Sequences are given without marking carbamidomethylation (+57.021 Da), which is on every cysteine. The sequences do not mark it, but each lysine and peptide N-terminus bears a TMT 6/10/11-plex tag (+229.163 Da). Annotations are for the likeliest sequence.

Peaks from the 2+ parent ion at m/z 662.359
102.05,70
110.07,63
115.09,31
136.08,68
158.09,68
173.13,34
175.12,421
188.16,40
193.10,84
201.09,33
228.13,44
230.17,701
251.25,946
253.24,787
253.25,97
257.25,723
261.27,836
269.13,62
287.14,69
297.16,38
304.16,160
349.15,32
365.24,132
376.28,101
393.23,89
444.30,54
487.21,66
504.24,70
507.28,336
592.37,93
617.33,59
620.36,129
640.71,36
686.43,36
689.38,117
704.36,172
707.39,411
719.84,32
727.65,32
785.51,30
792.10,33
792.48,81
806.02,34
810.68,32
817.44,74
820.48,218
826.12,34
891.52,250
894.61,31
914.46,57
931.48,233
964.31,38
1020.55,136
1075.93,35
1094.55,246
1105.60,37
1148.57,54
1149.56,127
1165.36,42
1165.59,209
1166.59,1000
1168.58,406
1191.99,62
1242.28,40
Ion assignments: y1 +R at 175.12; y2 +E at 304.16; y4 +AE at 504.24; y5 +L at 617.33; y6 +S at 704.36; y7 +I at 817.44; y8 +N at 931.48; b1 +Y at 393.23; b2 +N at 507.28; b3 +I at 620.36; b4 +S at 707.39; b5 +L at 820.48; b6 +A at 891.52; b7 +E at 1020.55; y1-NH3 at 158.09; y2-NH3 at 287.14; y4-NH3 at 487.21; y8-NH3 at 914.46; b4-H2O at 689.38; a1 at 365.24; a3 at 592.37; a5 at 792.48; immonium E at 102.05; immonium Y at 136.08; cleaved tag at 230.17
Sequence: YNISLAEER (99%)
Chemical formula: C55[13C]4H95N14[15N]O19
Matched intensity: 39%
Protein: Acyl-coenzyme A oxidase (MGAL_10B014494, A0A8B6F498)
Residues: 92-100

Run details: Species: Mytilus galloprovincialis. The proteins had been digested by trypsin. The peptides were measured on LTQ Orbitrap Elite.